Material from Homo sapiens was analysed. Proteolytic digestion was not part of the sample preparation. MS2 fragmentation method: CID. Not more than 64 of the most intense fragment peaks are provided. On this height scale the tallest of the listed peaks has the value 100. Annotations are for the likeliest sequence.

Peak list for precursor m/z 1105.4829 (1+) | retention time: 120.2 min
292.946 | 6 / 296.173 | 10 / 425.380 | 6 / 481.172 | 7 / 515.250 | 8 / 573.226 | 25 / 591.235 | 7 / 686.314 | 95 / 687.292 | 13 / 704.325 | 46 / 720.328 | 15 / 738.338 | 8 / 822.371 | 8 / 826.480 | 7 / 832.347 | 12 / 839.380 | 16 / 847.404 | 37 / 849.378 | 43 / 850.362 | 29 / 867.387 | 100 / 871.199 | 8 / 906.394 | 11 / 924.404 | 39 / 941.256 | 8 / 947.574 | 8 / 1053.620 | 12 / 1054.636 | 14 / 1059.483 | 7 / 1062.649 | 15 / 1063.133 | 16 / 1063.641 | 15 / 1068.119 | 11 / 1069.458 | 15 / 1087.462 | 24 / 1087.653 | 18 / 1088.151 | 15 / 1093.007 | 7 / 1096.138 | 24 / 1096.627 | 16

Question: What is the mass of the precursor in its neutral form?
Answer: It comes to 1104.476 Da, via (m/z − 1.00728) × 1.

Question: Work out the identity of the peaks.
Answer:
y4	515.250
y7	847.404
b5	591.235
b6	704.325
b7	867.387
b8	924.404
b5-18	573.226
b6-18	686.314
b6-17	687.292
b7-18	849.378
b7-17	850.362
b8-18	906.394
prec-18	1087.462

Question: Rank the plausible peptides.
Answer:
#1 EEFGQLYGY (confidence 0.99)

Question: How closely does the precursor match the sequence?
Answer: The m/z calculates to 1105.4837, so the error is -0.7 ppm.

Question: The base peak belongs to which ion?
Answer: The peak at m/z 867.387 is assigned to b7, which represents the first 7 residues (EEFGQLY), charge 1+.

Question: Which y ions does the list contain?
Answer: y4 and y7.